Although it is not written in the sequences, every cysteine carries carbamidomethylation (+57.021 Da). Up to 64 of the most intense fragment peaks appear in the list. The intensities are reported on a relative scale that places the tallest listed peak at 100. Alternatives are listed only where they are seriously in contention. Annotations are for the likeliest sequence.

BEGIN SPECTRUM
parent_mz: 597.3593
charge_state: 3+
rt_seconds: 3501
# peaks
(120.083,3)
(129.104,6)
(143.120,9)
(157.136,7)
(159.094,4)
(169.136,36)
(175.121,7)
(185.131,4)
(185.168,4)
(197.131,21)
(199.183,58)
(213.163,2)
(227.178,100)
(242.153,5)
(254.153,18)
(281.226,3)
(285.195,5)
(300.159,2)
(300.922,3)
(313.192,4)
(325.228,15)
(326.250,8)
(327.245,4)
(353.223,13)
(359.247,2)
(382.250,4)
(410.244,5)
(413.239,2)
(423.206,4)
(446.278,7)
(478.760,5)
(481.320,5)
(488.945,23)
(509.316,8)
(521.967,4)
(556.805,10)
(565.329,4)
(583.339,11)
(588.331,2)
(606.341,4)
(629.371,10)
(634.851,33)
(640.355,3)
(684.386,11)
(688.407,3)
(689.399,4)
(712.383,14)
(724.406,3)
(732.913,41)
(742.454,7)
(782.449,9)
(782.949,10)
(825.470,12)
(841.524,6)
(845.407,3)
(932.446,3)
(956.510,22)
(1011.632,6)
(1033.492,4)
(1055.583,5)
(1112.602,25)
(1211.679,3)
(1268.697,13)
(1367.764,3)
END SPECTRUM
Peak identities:
175.121 y(1)
359.247 y(3)
446.278 y(4)
583.339 y(5)
712.383 y(6)
825.470 y(7)
413.239 y(7)²⁺
956.510 y(8)
478.760 y(8)²⁺
1055.583 y(9)
1112.602 y(10)
556.805 y(10)²⁺
1211.679 y(11)
606.341 y(11)²⁺
1268.697 y(12)
634.851 y(12)²⁺
1367.764 y(13)
684.386 y(13)²⁺
732.913 y(14)²⁺
488.945 y(14)³⁺
782.449 y(15)²⁺
521.967 y(15)³⁺
227.178 b(2)
326.250 b(3)
565.329 y(5)-H2O
724.406 y(14)-NH3²⁺
199.183 a(2)
157.136 AI-CO internal
169.136 VP-CO internal
185.131 AI internal
185.168 LV-CO internal
197.131 VP internal
213.163 LV internal
254.153 PVG internal
313.192 VGVG internal
353.223 VPVG internal
410.244 PVGVG internal
509.316 PVGVGV internal
782.949 y(15)²⁺ iso1
ID: ILVPVGVGVMIEHSAIR
Assignment confidence: 99%
Modified residues: none; Calculated monoisotopic mass: 1789.0284 Da; Mass error: +15.4 ppm; Share of listed intensity explained: 83%; Bonds covered: 14 of 16; Precursor neutral mass: 1789.056 Da

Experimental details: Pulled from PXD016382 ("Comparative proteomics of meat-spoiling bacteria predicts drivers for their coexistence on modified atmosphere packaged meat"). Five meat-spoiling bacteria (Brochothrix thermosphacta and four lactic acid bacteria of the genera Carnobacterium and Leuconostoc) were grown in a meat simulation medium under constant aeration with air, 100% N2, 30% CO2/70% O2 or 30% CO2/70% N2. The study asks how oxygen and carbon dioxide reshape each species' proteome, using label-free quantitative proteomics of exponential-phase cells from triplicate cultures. Recorded for this sample: material: bacterial cells; medium: meat simulation medium; time: exponential growth phase. Digestion: trypsin. Acquisition: HCD on Q Exactive HF-X.